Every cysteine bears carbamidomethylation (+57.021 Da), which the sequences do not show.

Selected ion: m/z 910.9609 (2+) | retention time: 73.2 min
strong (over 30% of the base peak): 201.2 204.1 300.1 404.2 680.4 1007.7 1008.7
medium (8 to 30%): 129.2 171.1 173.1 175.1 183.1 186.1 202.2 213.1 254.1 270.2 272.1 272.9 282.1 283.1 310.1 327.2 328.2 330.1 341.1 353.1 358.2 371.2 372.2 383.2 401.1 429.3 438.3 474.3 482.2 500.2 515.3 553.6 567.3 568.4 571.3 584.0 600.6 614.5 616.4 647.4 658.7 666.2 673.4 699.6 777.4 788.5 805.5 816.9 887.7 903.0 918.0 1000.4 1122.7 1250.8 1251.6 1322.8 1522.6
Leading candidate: EAVAEAENPVMLYSIGK
Confidence: almost certain
Other candidates: none in contention
PTMs: none
Elemental formula: C80H129N19O27S
Calculated mass: 1819.9026 Da
Mass error: +2.6 ppm
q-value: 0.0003
From protein: Sulfate adenylyltransferase subunit 2 (cysD, A9W4X2)
Precursor neutral mass: 1819.907 Da
Explained peaks:
mz,ion
129.2,y(1)-18
173.1,a(2)
183.1,b(2)-18
186.1,y(2)-18
201.2,b(2)
204.1,y(2)
272.1,a(3)
282.1,b(3)-18
300.1,b(3)
371.2,b(4)
404.2,y(4)
482.2,b(5)-18
500.2,b(5)
567.3,y(5)
571.3,b(6)
680.4,y(6)
1007.7,y(9)
1250.8,y(11)
1251.6,y(11) 13C

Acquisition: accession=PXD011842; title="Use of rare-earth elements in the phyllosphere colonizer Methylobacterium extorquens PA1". This sample is of Methylorubrum extorquens PA1 origin. Sample details: strain: PA1; material: bacterial cells. Peptides were generated by digestion with trypsin. Acquisition details: instrument Orbitrap Fusion, fragmentation HCD. Expect fragment mass errors of up to 0.5 m/z.